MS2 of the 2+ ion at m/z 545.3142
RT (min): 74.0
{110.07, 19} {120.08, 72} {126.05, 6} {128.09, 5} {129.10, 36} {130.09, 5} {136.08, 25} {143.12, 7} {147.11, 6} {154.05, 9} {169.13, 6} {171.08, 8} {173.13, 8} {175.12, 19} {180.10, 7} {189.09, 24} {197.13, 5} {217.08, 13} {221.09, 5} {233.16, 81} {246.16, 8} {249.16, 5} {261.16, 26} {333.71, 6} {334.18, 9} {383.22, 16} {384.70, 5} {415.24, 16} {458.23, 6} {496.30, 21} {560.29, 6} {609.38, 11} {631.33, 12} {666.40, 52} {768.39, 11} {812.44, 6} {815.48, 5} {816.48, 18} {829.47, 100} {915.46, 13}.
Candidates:
- FLYGLIHAR (prob. 0.99)
Molecular formula: C53H80N14O11
Monoisotopic mass: 1088.6131 Da
Precursor error: +0.7 ppm
Bonds covered: 7 of 8
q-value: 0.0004
From protein: Casein kinase II subunit beta (A0A0F7SE49)
Residues: 86-94
Observed mass: 1088.614 Da
Fragment annotation: [(110.07, "H immonium"), (120.08, "F immonium"), (136.08, "Y immonium"), (175.12, "y1"), (221.09, "internal YG"), (233.16, "a2"), (246.16, "y2"), (261.16, "b2"), (333.71, "y6++"), (334.18, "internal LYG"), (383.22, "y3"), (415.24, "y7++"), (496.30, "y4"), (609.38, "y5"), (666.40, "y6"), (812.44, "y7-NH3"), (829.47, "y7")]
Likely co-fragmented peptide: SEGGSMAVFHAAAWGR (3+), giving b2 217.08, y5 560.29, y6 631.33, y7 768.39, y8 915.46

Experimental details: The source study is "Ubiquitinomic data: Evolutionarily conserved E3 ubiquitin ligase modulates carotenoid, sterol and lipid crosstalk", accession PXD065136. The sample was obtained from Phaffia rhodozyma. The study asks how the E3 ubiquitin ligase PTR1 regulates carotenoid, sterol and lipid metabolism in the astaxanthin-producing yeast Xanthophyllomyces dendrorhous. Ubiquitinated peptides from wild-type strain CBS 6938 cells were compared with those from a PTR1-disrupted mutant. Recorded for this sample: strain: CBS 6938; genotype: wild type; material: cells; time: 12 h culture; extract: K-ε-GG ubiquitin remnant peptide enrichment. Digestion: trypsin. Note that the data were acquired on Q Exactive HF-X with HCD fragmentation.